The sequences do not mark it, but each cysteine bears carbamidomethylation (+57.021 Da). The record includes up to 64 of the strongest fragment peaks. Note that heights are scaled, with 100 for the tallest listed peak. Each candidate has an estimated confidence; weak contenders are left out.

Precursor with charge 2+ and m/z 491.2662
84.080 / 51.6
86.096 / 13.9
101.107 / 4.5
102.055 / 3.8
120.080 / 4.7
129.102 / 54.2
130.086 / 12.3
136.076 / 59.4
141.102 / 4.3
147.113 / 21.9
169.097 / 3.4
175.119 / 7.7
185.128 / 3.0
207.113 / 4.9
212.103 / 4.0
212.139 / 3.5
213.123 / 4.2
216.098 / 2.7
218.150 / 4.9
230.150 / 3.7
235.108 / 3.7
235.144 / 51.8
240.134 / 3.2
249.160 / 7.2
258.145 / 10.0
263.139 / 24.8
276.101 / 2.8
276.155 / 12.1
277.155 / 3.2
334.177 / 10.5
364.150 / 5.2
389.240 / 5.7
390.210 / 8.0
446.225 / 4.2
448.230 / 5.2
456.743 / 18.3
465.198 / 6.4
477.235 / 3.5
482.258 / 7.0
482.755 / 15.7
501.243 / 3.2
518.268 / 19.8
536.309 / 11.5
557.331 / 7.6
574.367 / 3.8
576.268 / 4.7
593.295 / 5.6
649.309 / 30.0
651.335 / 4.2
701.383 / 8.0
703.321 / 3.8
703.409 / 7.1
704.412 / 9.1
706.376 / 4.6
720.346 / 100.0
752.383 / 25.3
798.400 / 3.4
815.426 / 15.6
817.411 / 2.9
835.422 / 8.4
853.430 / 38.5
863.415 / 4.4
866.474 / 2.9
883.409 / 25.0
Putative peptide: KTTDFIEK
Assignment confidence: 0.99
Modifications: none | Chemical formula: C44H72N10O15 | Calculated mass: 980.5179 Da | Share of listed intensity explained: 43% | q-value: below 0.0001 | Measured neutral mass: 980.518 Da | Stretches of unproven order: none
Peak labels:
84.080 / 51.6 [immonium K-NH3]
86.096 / 13.9 [immonium L/I]
101.107 / 4.5 [a1+]
102.055 / 3.8 [immonium E]
120.080 / 4.7 [immonium F]
129.102 / 54.2 [y1-H2O+]
130.086 / 12.3 [y1-NH3+]
136.076 / 59.4 [?]
141.102 / 4.3 [?]
147.113 / 21.9 [y1+]
169.097 / 3.4 [?]
175.119 / 7.7 [?]
185.128 / 3.0 [?]
207.113 / 4.9 [?]
212.103 / 4.0 [?]
212.139 / 3.5 [b2-H2O+]
213.123 / 4.2 [b2-NH3+]
216.098 / 2.7 [?]
218.150 / 4.9 [?]
230.150 / 3.7 [b2+]
235.108 / 3.7 [?]
235.144 / 51.8 [?]
240.134 / 3.2 [?]
249.160 / 7.2 [?]
258.145 / 10.0 [y2-H2O+]
263.139 / 24.8 [?]
276.101 / 2.8 [?]
276.155 / 12.1 [y2+]
277.155 / 3.2 [?]
334.177 / 10.5 [?]
364.150 / 5.2 [int TDF]
389.240 / 5.7 [y3+]
390.210 / 8.0 [?]
446.225 / 4.2 [b4+]
448.230 / 5.2 [?]
456.743 / 18.3 [?]
465.198 / 6.4 [int TTDF]
477.235 / 3.5 [int TDFI]
482.258 / 7.0 [p-H2O++]
482.755 / 15.7 [p-NH3++]
501.243 / 3.2 [?]
518.268 / 19.8 [?]
536.309 / 11.5 [y4+]
557.331 / 7.6 [?]
574.367 / 3.8 [?]
576.268 / 4.7 [b5-NH3+]
593.295 / 5.6 [b5+]
649.309 / 30.0 [?]
651.335 / 4.2 [y5+]
701.383 / 8.0 [?]
703.321 / 3.8 [?]
703.409 / 7.1 [?]
704.412 / 9.1 [?]
706.376 / 4.6 [b6+]
720.346 / 100.0 [?]
752.383 / 25.3 [y6+]
798.400 / 3.4 [?]
815.426 / 15.6 [?]
817.411 / 2.9 [b7-H2O+]
835.422 / 8.4 [b7+]
853.430 / 38.5 [y7+]
863.415 / 4.4 [?]
866.474 / 2.9 [?]
883.409 / 25.0 [?]
Probable co-eluting peptide: VYAMQTNR, charge 2, m/z 491.74; its peaks: 175.119 y1+ | 263.139 b2+ | 334.177 b3+ | 390.210 y3+ | 518.268 y4+ | 649.309 y5+ | 720.346 y6+ | 883.409 y7+

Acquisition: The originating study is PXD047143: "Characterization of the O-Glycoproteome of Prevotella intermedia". The sample material stems from Prevotella intermedia ATCC 25611 = DSM 20706. Experimental condition: strain: ATCC 25611. The protease here was trypsin. Tandem mass spectra were obtained on Orbitrap Fusion Lumos.